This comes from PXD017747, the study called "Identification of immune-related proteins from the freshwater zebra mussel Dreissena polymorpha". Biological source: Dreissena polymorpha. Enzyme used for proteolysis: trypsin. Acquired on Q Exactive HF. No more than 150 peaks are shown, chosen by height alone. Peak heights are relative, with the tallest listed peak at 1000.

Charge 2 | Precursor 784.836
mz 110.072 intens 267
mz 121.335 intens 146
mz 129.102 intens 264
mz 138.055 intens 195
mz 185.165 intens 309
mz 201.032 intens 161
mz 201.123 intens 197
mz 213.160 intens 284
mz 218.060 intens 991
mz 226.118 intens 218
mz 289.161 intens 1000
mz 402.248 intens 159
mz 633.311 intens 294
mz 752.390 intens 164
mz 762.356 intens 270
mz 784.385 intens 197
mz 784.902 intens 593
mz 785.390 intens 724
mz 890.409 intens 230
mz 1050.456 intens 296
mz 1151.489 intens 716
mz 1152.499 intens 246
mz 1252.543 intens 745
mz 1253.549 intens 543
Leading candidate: GC[+57.0215]VTTC[+57.0215]QEC[+57.0215]AIGGR
Certainty: 0.99
Also possible: -
Explained intensity: 62% | Protein: Uncharacterized protein (DPMN_031324, A0A9D4RH80) | Location: 1733-1746 | Precursor neutral mass: 1567.657 Da
Identified fragments: VT internal at 201.123 | b2 at 218.060 | y3 at 289.161 | y4 at 402.248 | y6 at 633.311 | y7 at 762.356 | y8 at 890.409 | y9 at 1050.456 | y10 at 1151.489 | y10 iso1 at 1152.499 | y11 at 1252.543 | y11 iso1 at 1253.549